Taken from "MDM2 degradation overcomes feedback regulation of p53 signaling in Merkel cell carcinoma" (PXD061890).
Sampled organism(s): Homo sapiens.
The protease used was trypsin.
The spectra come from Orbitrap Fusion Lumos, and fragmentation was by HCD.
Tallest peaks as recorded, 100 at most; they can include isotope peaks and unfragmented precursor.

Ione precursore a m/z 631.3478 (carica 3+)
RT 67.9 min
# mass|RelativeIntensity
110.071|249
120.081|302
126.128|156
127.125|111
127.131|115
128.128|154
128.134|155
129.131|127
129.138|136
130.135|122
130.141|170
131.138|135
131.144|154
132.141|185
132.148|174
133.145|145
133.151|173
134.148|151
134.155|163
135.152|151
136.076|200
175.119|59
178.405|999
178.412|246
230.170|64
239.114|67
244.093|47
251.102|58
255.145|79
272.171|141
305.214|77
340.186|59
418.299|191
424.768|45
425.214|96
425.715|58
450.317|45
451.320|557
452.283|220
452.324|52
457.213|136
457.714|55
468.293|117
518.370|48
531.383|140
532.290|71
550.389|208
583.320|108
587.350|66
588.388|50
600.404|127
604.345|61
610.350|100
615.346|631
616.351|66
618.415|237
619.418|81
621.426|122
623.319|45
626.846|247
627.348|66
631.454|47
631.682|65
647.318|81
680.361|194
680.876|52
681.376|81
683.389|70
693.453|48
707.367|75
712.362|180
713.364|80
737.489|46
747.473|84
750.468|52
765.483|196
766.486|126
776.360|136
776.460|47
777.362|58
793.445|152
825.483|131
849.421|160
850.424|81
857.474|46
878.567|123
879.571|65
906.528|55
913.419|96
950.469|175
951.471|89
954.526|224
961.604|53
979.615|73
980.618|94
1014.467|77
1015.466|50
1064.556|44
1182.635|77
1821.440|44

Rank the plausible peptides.
[+304.2071]-LISFLTHEDIM[+15.9949]PR 0.99

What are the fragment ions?
* 175.119 = y(1)+
* 272.171 = y(2)+
* 532.290 = y(4)+
* 647.318 = y(5)+
* 776.360 = y(6)+
* 913.419 = y(7)+
* 457.213 = y(7)++
* 1014.467 = y(8)+
* 418.299 = b(1)+
* 531.383 = b(2)+
* 618.415 = b(3)+
* 765.483 = b(4)+
* 878.567 = b(5)+
* 979.615 = b(6)+
* 680.876 = b(9)++
* 255.145 = y(2)-NH3+
* 468.293 = y(4)-CH4SO+
* 583.320 = y(5)-CH4SO+
* 712.362 = y(6)-CH4SO+
* 849.421 = y(7)-CH4SO+
* 425.214 = y(7)-CH4SO++
* 950.469 = y(8)-CH4SO+
* 600.404 = b(3)-H2O+
* 747.473 = b(4)-H2O+
* 961.604 = b(6)-H2O+
* 737.489 = a(4)+
* 110.071 = imm H
* 120.081 = imm F
* 305.214 = whole tag
* 126.128 = reporter
* 127.125 = reporter
* 127.131 = reporter
* 128.128 = reporter
* 128.134 = reporter
* 129.131 = reporter
* 129.138 = reporter
* 130.135 = reporter
* 130.141 = reporter
* 131.138 = reporter
* 131.144 = reporter
* 132.141 = reporter
* 132.148 = reporter
* 133.145 = reporter
* 133.151 = reporter
* 134.148 = reporter
* 134.155 = reporter
* 135.152 = reporter
* 425.715 = y(7)-CH4SO++ isotope
* 457.714 = y(7)++ isotope
* 619.418 = b(3)+ isotope
* 681.376 = b(9)++ isotope
* 713.364 = y(6)-CH4SO+ isotope
* 766.486 = b(4)+ isotope
* 777.362 = y(6)+ isotope
* 850.424 = y(7)-CH4SO+ isotope
* 879.571 = b(5)+ isotope
* 951.471 = y(8)-CH4SO+ isotope
* 1015.466 = y(8)+ isotope

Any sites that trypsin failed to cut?
No site was missed.

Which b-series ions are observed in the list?
b1, b2, b3, b4, b5, b6 and b9.